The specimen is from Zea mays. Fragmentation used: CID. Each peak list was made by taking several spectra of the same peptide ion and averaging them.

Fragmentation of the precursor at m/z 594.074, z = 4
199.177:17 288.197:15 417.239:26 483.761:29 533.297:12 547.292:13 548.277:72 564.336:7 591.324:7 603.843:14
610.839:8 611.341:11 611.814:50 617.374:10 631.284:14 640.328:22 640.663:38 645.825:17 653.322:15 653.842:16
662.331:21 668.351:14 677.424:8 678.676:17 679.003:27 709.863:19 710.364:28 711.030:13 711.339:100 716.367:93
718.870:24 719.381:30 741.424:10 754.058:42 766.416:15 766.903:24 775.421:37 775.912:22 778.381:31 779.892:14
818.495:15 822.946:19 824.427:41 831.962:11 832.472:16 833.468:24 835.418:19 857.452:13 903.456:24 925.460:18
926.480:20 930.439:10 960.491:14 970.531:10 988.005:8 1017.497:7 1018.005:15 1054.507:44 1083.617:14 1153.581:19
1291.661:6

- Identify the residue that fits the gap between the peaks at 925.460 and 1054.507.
  The match is glutamate (E): gap 129.047, residue mass 129.043.

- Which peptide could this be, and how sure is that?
  1. LLLDIHLHQHVETLYMEIR - 0.99

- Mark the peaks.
  199.177 [a2] | 288.197 [y2] | 417.239 [y3] | 533.297 [b9-18^2] | 548.277 [y4] | 610.839 [b10^2] | 611.341 [b10^2 isotope] | 640.328 [y15^3] | 640.663 [y15^3 isotope] | 645.825 [y10^2] | 678.676 [y16^3] | 679.003 [y16^3 isotope] | 709.863 [y11^2] | 710.364 [y11^2 isotope] | 711.339 [y5] | 716.367 [y17^3] | 754.058 [y18^3] | 766.416 [b13-18^2] | 766.903 [b13-17^2] | 775.421 [b13^2] | 775.912 [b13^2 isotope] | 778.381 [y12^2] | 818.495 [b7] | 822.946 [b14-18^2] | 824.427 [y6] | 831.962 [b14^2] | 832.472 [b14^2 isotope] | 903.456 [y14^2] | 925.460 [y7] | 1017.497 [y16^2] | 1018.005 [y16^2 isotope] | 1054.507 [y8] | 1083.617 [b9] | 1153.581 [y9]